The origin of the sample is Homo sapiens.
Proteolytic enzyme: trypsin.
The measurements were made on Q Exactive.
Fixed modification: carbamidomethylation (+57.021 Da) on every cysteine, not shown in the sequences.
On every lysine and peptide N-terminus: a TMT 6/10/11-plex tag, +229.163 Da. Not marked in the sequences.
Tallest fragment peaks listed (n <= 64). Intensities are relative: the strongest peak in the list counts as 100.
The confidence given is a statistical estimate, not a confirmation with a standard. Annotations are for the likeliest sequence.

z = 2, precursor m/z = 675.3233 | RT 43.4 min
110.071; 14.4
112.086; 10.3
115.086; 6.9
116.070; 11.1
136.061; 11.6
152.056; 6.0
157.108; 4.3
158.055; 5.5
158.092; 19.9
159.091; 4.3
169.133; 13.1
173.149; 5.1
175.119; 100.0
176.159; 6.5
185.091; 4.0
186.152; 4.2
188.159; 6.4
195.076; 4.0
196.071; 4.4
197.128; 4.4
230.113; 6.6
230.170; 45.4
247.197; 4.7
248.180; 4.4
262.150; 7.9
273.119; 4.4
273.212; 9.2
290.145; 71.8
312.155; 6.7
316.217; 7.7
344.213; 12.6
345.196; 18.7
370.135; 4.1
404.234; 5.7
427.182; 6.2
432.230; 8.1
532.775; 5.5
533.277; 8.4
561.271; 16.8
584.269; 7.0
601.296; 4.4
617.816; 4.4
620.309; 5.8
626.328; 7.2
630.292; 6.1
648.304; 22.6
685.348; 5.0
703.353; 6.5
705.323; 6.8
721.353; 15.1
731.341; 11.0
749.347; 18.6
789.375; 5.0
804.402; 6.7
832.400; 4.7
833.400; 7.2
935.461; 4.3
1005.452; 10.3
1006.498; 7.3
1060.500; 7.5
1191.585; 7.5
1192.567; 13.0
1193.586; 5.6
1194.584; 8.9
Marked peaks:
- R-NH3 immonium, 112.086
- y1-H2O, 157.108
- y1-NH3, 158.092
- internal PV-CO, 169.133
- y1, 175.119
- internal PV, 197.128
- cleaved tag, 230.170
- y2-NH3, 273.119
- y2, 290.145
- internal PVD, 312.155
- b1, 345.196
- a2, 404.234
- internal PVDD, 427.182
- b2, 432.230
- a3, 533.277
- b3, 561.271
- y5-NH3, 584.269
- y5, 601.296
- a4, 620.309
- b4-H2O, 630.292
- b4, 648.304
- a5, 721.353
- b5-H2O, 731.341
- b5, 749.347
- y7, 789.375
- y9, 1005.452
- b8, 1060.500
Sequences that fit: {"DSESTPVDDR": "99%"}
Molecular formula: C51[13C]4H89N14[15N]O24 | Mass error: +0.8 ppm | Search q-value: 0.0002 | From protein: Probable ATP-dependent RNA helicase DDX20 (DDX20, Q9UHI6) | Position in protein: 684-693 | Taxon: Homo sapiens | Measured neutral mass: 1348.632 Da